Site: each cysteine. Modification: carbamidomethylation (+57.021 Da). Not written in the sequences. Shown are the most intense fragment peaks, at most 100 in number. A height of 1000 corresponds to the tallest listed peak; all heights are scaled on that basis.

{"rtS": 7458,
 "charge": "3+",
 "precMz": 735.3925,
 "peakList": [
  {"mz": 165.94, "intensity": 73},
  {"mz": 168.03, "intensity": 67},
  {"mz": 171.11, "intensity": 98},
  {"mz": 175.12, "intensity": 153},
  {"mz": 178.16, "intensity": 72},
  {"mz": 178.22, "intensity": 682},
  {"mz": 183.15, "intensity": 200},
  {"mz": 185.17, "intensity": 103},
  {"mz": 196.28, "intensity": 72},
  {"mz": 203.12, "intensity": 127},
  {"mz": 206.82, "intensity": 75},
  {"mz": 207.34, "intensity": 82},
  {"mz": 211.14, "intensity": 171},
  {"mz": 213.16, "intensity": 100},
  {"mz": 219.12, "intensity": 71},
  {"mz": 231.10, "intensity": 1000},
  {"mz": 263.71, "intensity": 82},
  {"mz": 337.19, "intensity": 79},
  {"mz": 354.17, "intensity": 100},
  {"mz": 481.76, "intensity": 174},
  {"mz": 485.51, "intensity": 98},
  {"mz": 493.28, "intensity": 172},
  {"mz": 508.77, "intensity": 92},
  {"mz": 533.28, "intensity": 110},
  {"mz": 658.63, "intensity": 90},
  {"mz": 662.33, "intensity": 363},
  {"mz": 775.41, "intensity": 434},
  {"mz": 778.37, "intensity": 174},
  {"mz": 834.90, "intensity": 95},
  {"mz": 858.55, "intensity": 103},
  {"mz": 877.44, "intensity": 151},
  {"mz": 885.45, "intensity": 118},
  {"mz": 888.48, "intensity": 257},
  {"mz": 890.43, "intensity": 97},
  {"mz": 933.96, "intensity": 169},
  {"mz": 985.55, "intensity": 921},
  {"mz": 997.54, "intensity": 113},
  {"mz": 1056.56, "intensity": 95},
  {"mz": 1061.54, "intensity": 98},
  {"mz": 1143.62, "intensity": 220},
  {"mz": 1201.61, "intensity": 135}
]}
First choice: LGPQMHVNLASAPLLEQVMR, probability 98%
Modifications: none
Formula: C96H162N28O27S2
Precursor error: -2.2 ppm
Bonds covered: 10 of 19
From protein: Sterol 26-hydroxylase, mitochondrial (CYP27A1, Q02318)
Observed mass: 2203.156 Da
Termini: one end was not made by the enzyme
Order taken from the database: L1-G2, P3-N8, L9-A10, S11-A12, V18-M19
Labelled peaks: y1 at 175.12, y3^2 at 203.12, y4 at 533.28, y5 at 662.33, y6 at 775.41, y7 at 888.48, y8 at 985.55, y8^2 at 493.28, y10 at 1143.62, b2 at 171.11, b8 at 877.44, b10 at 1061.54, b12-H2O at 1201.61, int. PL-CO at 183.15, int. PL at 211.14

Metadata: The sample originates from Homo sapiens. The sample: material: retinal pigment epithelium, organelle-enriched fraction; clinical group: early AMD (Minnesota Grading System stage 2). Digested with trypsin. MS instrument: Orbitrap Fusion Lumos.